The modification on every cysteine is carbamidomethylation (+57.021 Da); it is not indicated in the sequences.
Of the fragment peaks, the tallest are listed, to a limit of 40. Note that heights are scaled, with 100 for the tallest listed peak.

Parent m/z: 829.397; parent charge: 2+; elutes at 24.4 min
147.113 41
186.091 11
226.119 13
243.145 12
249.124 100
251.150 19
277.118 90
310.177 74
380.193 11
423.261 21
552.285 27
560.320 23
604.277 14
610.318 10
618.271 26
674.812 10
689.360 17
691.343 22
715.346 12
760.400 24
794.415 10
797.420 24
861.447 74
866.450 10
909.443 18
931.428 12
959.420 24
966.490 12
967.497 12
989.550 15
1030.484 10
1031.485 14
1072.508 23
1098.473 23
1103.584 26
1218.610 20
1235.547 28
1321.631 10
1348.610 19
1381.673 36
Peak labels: 147.113 y1, 310.177 y2, 423.261 y3, 560.320 y4, 689.360 y5, 760.400 y6, 861.447 y7, 989.550 y8, 1103.584 y9, 1218.610 y10, 1381.673 y11, 691.343 y11^2, 277.118 b2, 1098.473 b9, 618.271 b10^2, 1348.610 b11, 674.812 b11^2, 249.124 a2, 243.145 internal-NK, 251.150 internal-HL, 380.193 internal-EHL
Suggested sequence: FEYDNKTAEHLYK
Conf.: 99%
Chemical formula: C76H108N18O24 | Theoretical neutral mass: 1656.7784 Da | Matched intensity: 70% | Cleavages seen: 11 of 12 | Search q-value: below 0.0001 | Protein's organism: Flavobacterium johnsoniae | Order not fixed by the main ion series: F1-E2

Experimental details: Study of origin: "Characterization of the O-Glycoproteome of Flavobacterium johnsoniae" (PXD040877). Organism: Flavobacterium johnsoniae UW101. Sample conditions: strain: UW101; extract: SDS-PAGE gel bands, trypsin digest. Protein digestion was performed with trypsin. Instrument = Orbitrap Fusion Lumos.